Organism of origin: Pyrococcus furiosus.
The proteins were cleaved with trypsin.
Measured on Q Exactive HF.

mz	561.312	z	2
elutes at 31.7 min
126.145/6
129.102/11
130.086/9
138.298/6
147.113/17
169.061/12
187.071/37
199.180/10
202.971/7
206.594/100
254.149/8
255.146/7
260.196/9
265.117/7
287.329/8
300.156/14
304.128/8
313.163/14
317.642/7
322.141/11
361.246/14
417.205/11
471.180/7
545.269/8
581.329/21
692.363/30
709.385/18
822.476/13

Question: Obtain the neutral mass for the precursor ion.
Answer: A neutral mass of 1120.609 Da follows from (m/z − 1.00728) × 2.

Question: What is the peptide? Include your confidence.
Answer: EGIIQGYTIK [very strong]

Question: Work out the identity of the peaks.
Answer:
m/z 147.113: y(1)
m/z 260.196: y(2)
m/z 361.246: y(3)
m/z 581.329: y(5)
m/z 709.385: y(6)
m/z 822.476: y(7)
m/z 187.071: b(2)
m/z 300.156: b(3)
m/z 129.102: y(1)-H2O
m/z 130.086: y(1)-NH3
m/z 692.363: y(6)-NH3
m/z 169.061: b(2)-H2O
m/z 265.117: internal YT
m/z 304.128: internal GYT-H2O
m/z 322.141: internal GYT

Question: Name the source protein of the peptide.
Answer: Transcriptional regulatory protein, asnC family (PF0739, Q8U2U0), residues 107 to 116 (not unique: other genes encoding it, 1).

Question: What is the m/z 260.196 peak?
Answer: m/z 260.196 is assigned as y(2), that is, the last 2 residues (IK), charge 1+.